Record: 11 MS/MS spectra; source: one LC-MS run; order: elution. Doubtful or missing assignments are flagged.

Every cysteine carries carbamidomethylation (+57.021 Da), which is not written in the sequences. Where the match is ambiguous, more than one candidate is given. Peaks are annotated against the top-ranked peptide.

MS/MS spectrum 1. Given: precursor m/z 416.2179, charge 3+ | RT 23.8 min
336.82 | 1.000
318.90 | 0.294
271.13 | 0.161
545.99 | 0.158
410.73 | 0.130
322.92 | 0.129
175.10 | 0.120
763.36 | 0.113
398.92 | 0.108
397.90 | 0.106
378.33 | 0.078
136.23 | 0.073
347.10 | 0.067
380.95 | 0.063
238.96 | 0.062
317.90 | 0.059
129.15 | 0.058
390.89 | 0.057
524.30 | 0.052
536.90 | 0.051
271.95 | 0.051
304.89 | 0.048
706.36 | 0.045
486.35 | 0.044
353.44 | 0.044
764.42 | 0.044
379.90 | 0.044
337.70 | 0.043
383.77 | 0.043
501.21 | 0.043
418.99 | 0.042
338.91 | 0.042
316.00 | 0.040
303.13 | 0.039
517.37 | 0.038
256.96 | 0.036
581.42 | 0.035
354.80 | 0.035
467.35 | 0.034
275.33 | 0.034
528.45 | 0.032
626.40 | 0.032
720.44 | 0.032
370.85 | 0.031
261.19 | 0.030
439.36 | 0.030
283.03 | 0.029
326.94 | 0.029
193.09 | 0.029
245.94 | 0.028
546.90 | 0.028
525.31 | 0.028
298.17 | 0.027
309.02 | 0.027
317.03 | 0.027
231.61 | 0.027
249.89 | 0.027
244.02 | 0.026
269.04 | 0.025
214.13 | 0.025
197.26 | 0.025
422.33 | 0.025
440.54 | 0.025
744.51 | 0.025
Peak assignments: 175.10 = y1; 347.10 = y3; 545.99 = y11^2; 214.13 = b2; 271.13 = b3; 467.35 = b5; 524.30 = b6; 581.42 = b7; 744.51 = b8; 763.36 = y7-NH3; 764.42 = y7-NH3 iso1
Call: RGGPVGGYRGDR
ID confidence: 99%
Theoretical neutral mass: 1245.6327 Da; Precursor neutral mass: 1245.632 Da

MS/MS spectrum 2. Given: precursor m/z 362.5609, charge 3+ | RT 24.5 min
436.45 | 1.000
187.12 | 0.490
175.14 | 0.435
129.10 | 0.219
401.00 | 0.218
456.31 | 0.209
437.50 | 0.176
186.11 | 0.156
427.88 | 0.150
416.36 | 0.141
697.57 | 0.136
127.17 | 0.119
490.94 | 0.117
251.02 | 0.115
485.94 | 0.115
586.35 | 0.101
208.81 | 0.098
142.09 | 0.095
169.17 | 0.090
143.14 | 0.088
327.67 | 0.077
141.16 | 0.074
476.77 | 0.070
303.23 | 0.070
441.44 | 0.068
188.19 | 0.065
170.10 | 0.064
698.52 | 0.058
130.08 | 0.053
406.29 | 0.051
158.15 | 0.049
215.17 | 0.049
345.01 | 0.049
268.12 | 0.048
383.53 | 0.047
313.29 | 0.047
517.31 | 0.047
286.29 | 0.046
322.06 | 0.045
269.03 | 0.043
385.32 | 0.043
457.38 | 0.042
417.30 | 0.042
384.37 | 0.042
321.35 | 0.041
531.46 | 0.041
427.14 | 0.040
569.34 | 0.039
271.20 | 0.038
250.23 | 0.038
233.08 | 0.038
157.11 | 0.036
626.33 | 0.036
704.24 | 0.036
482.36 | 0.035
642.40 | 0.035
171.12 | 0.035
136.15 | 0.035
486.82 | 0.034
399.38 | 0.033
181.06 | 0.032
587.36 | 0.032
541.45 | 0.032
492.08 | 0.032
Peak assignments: 175.14 = y1; 416.36 = y4; 208.81 = y4^2; 436.45 = y8^2; 441.44 = b4; 456.31 = b9^2; 187.12 = a2; 417.30 = y4 iso1
Call: VDILTKALGR
ID confidence: 60%
Precursor neutral mass: 1084.661 Da

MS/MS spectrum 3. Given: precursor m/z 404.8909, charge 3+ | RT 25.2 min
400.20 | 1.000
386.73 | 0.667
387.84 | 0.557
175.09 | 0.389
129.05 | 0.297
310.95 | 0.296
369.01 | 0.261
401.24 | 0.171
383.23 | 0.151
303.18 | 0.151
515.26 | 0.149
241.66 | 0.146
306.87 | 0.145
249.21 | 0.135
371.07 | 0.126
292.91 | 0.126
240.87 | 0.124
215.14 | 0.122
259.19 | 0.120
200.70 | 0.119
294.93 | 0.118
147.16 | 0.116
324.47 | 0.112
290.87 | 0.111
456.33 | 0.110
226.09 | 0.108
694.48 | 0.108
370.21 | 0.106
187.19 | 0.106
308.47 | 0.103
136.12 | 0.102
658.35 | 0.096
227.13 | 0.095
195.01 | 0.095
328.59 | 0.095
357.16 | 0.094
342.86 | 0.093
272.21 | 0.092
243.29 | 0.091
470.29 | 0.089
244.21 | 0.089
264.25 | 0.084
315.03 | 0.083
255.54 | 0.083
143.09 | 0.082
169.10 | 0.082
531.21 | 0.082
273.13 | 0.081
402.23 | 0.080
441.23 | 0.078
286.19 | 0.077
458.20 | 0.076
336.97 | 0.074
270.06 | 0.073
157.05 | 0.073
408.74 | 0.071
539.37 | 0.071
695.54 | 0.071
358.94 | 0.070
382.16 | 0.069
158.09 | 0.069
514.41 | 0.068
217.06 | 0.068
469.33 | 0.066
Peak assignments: none
Call: none found
Precursor neutral mass: 1211.651 Da

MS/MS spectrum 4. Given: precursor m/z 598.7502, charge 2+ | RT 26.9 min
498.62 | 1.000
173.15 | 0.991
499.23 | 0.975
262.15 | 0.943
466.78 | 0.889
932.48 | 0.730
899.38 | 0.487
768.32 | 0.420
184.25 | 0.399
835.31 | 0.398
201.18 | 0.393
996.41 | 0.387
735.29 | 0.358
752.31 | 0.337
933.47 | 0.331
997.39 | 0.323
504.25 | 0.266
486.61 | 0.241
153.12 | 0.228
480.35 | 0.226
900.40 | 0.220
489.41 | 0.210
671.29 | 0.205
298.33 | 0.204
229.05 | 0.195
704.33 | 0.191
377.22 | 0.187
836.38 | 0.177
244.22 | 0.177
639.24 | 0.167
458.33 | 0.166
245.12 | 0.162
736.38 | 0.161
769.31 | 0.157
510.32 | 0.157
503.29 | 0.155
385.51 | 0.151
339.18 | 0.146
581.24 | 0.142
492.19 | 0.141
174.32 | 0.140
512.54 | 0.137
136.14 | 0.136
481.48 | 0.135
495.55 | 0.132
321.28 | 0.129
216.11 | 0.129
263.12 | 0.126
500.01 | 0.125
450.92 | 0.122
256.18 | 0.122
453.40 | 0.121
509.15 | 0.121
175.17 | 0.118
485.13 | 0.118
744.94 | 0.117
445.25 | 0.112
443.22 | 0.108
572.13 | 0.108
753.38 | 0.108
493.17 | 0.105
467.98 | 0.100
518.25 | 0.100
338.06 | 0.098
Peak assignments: 175.17 = y1; 262.15 = y2; 377.22 = y3; 492.19 = y4; 639.24 = y5; 768.32 = y6; 899.38 = y7; 996.41 = y8; 498.62 = y8^2; 201.18 = b2; 298.33 = b3; 244.22 = y2-H2O; 173.15 = a2; 769.31 = y6 iso1; 900.40 = y7 iso1
Call: SLPMEM[+15.9949]DDSR
ID confidence: 95%
Other possibilities: SLPM[+15.9949]EMDDSR (confidence 5%)
The doubt is over which residue is modified.
Theoretical neutral mass: 1195.4849 Da; Precursor neutral mass: 1195.486 Da

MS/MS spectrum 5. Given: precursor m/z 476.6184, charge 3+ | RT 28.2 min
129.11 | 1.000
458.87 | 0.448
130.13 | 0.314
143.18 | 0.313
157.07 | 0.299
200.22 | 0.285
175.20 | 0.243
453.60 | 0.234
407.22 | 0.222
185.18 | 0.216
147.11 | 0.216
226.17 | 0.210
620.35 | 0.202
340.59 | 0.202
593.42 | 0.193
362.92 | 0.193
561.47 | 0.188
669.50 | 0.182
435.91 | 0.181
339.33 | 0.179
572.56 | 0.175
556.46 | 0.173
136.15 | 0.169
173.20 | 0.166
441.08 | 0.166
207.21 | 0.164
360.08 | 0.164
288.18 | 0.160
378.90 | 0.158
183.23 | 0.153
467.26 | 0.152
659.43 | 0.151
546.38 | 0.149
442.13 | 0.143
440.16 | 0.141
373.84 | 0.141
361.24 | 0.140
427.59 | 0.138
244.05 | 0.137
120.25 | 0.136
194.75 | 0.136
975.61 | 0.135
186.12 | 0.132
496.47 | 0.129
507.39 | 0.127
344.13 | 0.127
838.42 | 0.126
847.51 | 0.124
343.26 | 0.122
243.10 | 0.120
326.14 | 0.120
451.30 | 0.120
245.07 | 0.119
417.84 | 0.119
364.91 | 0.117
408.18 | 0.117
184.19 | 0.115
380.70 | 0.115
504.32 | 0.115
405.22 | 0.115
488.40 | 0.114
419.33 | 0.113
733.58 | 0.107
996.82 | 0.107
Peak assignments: 147.11 = y1; 407.22 = y3; 620.35 = y5; 847.51 = y7; 975.61 = y8; 488.40 = y8^2; 593.42 = y10^2; 243.10 = b2; 405.22 = b7^2; 129.11 = y1-H2O; 226.17 = b2-NH3; 339.33 = b6-H2O^2
Call: KNPLKNLNVM[+15.9949]LK
ID confidence: 99%
Theoretical neutral mass: 1426.8330 Da; Precursor neutral mass: 1426.833 Da

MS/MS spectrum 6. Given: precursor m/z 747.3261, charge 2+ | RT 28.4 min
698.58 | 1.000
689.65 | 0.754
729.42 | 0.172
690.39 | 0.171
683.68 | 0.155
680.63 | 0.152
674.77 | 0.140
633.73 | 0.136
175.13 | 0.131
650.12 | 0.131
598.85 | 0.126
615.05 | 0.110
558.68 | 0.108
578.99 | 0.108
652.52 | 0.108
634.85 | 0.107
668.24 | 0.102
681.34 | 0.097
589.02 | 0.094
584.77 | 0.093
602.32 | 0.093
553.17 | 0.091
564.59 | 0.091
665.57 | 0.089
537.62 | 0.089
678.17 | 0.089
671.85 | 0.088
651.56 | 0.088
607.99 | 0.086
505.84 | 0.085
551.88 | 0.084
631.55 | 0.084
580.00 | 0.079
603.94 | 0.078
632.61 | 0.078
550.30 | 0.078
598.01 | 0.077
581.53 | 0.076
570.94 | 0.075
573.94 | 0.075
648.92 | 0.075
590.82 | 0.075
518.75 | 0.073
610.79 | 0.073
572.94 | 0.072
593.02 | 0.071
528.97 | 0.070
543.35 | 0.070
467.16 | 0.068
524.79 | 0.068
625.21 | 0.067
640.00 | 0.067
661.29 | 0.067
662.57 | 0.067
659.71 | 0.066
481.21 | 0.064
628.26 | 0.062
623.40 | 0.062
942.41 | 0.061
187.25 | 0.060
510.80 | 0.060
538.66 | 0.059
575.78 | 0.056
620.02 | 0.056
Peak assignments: none
Call: no reliable match
Precursor neutral mass: 1492.638 Da

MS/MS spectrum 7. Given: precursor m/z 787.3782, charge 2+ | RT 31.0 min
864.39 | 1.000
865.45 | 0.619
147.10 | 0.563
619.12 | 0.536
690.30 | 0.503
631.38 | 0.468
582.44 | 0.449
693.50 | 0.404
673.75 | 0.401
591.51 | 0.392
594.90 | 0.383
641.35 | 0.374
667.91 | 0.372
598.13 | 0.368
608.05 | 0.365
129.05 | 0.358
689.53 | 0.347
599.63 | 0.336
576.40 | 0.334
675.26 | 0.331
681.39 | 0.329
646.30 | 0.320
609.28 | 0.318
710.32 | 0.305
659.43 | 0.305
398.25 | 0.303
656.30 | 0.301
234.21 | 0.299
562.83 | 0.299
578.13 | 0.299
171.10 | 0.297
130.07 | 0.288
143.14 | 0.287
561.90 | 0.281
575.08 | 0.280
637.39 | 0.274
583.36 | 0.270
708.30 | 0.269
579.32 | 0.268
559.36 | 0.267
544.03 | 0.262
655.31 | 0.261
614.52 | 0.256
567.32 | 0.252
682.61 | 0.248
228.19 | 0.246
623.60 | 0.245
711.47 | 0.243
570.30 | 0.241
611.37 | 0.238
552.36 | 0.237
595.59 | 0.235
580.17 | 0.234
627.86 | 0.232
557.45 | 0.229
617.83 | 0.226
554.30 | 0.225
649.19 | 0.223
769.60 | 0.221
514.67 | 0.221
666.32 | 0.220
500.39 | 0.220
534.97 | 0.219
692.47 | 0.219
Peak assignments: none
Call: none found
Precursor neutral mass: 1572.742 Da

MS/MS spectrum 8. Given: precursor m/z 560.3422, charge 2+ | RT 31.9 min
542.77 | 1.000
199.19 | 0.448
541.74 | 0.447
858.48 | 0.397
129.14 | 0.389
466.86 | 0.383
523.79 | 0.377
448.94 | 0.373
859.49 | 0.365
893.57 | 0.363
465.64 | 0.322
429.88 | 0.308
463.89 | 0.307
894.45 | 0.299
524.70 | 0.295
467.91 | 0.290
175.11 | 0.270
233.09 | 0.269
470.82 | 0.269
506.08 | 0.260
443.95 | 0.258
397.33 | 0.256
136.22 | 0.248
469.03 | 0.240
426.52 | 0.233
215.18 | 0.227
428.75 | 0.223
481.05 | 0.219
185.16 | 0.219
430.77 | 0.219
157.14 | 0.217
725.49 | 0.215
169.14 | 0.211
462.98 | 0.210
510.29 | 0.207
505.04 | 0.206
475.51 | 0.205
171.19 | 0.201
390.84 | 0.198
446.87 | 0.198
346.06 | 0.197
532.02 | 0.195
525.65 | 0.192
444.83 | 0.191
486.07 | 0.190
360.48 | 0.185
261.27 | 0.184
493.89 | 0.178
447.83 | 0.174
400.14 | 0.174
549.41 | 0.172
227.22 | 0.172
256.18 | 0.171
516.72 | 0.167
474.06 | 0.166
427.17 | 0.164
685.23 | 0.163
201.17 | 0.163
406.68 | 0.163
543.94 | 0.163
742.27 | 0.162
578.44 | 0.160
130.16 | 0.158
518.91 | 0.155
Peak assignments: 261.27 = y3; 390.84 = y7^2; 893.57 = y8; 227.22 = b2; 129.14 = y1-H2O; 199.19 = a2; 136.22 = imm Y
Call: LILKDYIGGK
ID confidence: 85%
Theoretical neutral mass: 1118.6699 Da; Precursor neutral mass: 1118.670 Da

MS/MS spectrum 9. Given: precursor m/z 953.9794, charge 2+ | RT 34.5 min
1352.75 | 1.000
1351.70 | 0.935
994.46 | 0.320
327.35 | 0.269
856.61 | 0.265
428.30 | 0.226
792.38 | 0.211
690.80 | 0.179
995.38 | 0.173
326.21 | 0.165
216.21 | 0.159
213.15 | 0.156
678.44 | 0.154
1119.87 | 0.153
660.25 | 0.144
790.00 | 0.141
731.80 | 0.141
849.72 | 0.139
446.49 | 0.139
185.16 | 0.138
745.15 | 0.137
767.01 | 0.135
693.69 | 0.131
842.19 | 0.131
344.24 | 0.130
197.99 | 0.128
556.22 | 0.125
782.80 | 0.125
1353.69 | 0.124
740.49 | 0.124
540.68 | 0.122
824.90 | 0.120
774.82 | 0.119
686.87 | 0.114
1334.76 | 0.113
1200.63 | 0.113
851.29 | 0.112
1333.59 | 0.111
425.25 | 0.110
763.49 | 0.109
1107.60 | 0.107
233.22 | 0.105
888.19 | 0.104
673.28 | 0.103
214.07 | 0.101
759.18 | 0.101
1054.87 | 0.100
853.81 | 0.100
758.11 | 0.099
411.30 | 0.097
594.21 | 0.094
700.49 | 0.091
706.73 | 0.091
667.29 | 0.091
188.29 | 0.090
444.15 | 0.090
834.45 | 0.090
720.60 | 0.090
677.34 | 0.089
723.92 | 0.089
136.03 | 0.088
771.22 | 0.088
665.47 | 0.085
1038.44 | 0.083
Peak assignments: 677.34 = y7; 792.38 = y8; 994.46 = y10; 1107.60 = y11; 1351.70 = y13; 740.49 = y14^2; 213.15 = b2; 327.35 = b3; 428.30 = b4; 556.22 = b5; 411.30 = b4-NH3; 185.16 = a2; 995.38 = y10 iso1
Call: IVNTQPFISDDASVASSR
ID confidence: 90%
Theoretical neutral mass: 1905.9432 Da; Precursor neutral mass: 1905.944 Da

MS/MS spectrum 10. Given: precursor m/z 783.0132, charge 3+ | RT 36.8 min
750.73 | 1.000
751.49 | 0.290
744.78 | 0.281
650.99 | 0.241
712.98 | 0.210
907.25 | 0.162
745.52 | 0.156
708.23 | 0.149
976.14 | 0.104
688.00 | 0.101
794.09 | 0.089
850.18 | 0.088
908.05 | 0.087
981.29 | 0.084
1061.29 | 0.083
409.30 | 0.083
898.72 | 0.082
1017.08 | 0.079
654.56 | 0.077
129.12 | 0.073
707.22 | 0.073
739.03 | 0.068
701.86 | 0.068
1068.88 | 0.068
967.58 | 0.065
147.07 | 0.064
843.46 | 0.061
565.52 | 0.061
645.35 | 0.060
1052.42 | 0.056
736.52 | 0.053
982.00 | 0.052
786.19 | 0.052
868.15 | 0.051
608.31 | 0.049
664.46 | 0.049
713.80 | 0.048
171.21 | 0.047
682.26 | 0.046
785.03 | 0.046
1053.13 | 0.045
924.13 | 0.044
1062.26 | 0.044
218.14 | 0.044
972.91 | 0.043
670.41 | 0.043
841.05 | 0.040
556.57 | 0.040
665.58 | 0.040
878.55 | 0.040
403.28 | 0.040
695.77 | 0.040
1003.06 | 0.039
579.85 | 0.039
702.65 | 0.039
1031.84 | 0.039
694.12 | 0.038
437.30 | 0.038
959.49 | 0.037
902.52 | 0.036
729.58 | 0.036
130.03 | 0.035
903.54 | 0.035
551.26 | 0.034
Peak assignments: none
Call: no peptide assigned
Precursor neutral mass: 2346.018 Da

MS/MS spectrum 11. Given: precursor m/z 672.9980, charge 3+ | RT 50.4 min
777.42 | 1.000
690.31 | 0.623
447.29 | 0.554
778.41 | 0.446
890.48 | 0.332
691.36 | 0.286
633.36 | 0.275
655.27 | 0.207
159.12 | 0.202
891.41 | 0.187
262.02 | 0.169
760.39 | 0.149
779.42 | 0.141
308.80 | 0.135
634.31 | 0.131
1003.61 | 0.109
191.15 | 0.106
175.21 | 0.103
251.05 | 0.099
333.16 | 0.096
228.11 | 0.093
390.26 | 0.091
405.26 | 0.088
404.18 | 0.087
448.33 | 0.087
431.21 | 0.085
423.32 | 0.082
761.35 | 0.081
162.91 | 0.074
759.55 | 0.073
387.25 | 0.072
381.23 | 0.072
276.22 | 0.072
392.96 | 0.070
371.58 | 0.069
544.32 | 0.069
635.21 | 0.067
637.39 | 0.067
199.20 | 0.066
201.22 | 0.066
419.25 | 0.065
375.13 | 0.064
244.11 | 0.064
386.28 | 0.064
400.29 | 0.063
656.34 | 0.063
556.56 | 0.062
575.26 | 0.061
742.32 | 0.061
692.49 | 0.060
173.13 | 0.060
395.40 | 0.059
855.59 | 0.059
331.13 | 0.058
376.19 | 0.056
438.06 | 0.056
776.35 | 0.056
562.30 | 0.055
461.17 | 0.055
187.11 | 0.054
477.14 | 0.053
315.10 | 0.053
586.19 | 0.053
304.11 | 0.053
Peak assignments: none
Call: unassigned
Precursor neutral mass: 2015.972 Da

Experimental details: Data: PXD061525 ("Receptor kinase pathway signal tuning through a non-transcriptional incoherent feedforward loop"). Derived from Arabidopsis thaliana. The study asks how CLE45 peptide signalling through the receptor kinase BAM3 regulates its downstream effector MAKR5 in Arabidopsis vascular development. MAKR5-GFP was immunoprecipitated from wild-type or bam3-2 backgrounds after mock or CLE45 treatment in three experiments (roots, seedlings, VISUAL-assay cotyledons). Interactors and MAKR5 phosphorylation were analysed by LC-MS/MS. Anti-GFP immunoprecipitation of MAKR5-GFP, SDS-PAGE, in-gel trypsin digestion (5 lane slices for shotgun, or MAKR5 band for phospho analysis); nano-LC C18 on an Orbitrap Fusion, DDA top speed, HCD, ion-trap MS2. The sample: treatment: CLE45 peptide; material: seedlings; dose: 20 nM; time: 2 h treatment; extract: anti-GFP immunoprecipitate, MAKR5 gel band 60-100 kDa. Digest: trypsin. Spectra were acquired on Orbitrap Fusion. Fragments were measured at unit resolution, so match them within 0.5 m/z.